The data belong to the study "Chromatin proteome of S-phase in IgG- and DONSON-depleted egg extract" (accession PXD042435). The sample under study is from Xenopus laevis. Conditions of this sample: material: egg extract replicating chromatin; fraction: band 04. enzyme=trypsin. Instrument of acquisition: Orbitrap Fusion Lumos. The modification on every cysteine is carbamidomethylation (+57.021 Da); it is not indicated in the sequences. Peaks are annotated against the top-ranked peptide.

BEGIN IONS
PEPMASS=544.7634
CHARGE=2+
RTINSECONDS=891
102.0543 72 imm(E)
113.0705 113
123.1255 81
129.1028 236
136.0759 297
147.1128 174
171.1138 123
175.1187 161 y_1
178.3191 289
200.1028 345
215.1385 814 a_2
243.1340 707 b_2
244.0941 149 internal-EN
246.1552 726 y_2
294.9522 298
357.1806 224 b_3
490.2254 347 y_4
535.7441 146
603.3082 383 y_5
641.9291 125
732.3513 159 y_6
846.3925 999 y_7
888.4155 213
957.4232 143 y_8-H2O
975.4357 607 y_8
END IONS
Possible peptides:
- IENEIEDAR [very strong]
Chemical formula: C44H73N13O19
Calculated mass: 1087.5146 Da
Mass error: -2.1 ppm
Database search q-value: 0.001